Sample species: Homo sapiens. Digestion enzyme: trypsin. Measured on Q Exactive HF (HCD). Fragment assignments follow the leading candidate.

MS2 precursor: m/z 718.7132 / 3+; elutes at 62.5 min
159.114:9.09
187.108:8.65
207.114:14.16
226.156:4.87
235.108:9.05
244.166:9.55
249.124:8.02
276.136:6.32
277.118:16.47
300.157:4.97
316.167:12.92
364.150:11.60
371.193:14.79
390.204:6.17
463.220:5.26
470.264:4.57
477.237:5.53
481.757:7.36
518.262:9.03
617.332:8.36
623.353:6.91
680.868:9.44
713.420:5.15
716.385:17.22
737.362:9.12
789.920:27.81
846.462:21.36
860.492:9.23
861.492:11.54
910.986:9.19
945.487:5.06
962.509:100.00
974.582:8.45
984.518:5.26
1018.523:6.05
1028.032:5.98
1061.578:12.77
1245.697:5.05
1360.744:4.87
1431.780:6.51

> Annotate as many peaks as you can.
y6 = 737.362 | y8 +PK = 962.509 | y8++ = 481.757 | y9 +V = 1061.578 | y10 +K(prop) = 1245.697 | y10++ = 623.353 | y11++ +D = 680.868 | y12++ +A = 716.385 | y13++ +F = 789.920 | y14++ +L = 846.462 | y15++ +E = 910.986 | y16++ +F = 984.518 | y17++ +S = 1028.032 | b2 +VS = 187.108 | b4 +FE = 463.220 | y8-NH3 = 945.487 | b3-H2O = 316.167 | a2 = 159.114 | SF-CO internal = 207.114 | PK internal = 226.156 | SF internal = 235.108 | FE-CO internal = 249.124 | FE internal = 277.118 | DK(prop) internal = 300.157 | SFE internal = 364.150 | ADK(prop) internal = 371.193 | FEL internal = 390.204 | ADK(prop)V internal = 470.264 | SFEL internal = 477.237 | FADK(prop) internal = 518.262

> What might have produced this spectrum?
* VSFELFADK(prop)VPKTAENFR, probability 90%